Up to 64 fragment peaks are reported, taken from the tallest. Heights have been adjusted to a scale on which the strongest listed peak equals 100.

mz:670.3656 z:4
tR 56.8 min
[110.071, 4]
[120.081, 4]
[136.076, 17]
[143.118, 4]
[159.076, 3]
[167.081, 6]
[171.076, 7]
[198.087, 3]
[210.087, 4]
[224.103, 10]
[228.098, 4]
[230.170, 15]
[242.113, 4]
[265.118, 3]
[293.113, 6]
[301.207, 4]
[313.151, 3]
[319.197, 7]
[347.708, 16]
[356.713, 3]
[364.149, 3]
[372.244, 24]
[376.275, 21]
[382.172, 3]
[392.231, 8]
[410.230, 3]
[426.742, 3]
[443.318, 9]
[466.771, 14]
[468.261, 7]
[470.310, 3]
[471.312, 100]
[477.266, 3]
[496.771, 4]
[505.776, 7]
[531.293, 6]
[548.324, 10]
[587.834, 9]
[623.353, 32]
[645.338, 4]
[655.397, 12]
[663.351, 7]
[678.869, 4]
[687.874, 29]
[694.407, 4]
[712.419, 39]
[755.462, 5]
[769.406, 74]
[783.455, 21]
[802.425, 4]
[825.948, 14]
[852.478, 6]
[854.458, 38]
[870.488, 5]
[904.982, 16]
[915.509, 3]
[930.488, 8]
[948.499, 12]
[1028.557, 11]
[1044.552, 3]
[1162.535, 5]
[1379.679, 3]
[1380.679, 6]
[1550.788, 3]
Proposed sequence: [TMT6plex]-AAVPSGASTGIYEALELRDGDK[TMT6plex] 99%
Monoisotopic mass: 2677.4329 Da
Error: +0.2 ppm
Backbone bonds with an ion: 19 of 21
Annotation: 136.08 -> Y immonium, 159.08 -> internal AS, 224.10 -> internal PSG-H2O, 230.17 -> tag ion, 242.11 -> internal PSG, 265.12 -> internal YE-CO, 293.11 -> internal YE, 301.21 -> b1, 313.15 -> internal PSGA, 364.15 -> internal YEA, 372.24 -> b2, 376.28 -> y1, 410.23 -> y5(2+), 443.32 -> a3, 466.77 -> y6(2+), 471.31 -> b3, 531.29 -> y7(2+), 548.32 -> y3, 587.83 -> y8(2+), 623.35 -> y9(2+), 645.34 -> y4-H2O, 655.40 -> b5, 663.35 -> y4, 678.87 -> y10-H2O(2+), 687.87 -> y10(2+), 694.41 -> b6-H2O, 712.42 -> b6, 755.46 -> a7, 769.41 -> y11(2+), 783.46 -> b7, 802.43 -> y5-NH3, 825.95 -> y12(2+), 852.48 -> b8-H2O, 854.46 -> y13(2+), 870.49 -> b8, 904.98 -> y14(2+), 915.51 -> y6-NH3, 948.50 -> y15(2+), 1028.56 -> b10, 1044.55 -> y7-NH3

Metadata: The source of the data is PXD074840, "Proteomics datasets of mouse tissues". The sample originates from Mus musculus. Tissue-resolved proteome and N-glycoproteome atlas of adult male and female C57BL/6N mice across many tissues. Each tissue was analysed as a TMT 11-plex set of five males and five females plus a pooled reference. The sample: strain: C57BL/6N; sex: male and female mixed in TMT set. Peptides were generated by digestion with trypsin. The fragmentation method was HCD, and the measurements were made on Orbitrap Exploris 240.